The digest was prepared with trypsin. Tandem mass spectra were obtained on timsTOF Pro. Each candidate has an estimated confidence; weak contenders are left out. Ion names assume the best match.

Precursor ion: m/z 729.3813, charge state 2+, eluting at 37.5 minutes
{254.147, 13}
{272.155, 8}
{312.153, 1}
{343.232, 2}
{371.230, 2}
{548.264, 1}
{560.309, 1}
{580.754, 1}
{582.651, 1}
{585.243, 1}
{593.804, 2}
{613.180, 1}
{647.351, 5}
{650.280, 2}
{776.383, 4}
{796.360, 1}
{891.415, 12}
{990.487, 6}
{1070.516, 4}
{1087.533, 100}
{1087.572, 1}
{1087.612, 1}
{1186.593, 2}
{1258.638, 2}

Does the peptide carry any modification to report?
None to report.

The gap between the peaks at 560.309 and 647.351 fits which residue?
The observed gap, 87.042, agrees with the residue mass of serine (S), 87.032.

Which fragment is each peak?
254.147 is b3-18, 272.155 is b3, 312.153 is internal-PVD, 343.232 is a4, 371.230 is b4, 560.309 is y5, 593.804 is y11(2+), 647.351 is y6, 776.383 is y7, 891.415 is y8, 990.487 is y9, 1070.516 is y10-17, 1087.533 is y10, 1186.593 is y11

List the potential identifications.
1) VTAVPVDESGSLQR [0.99]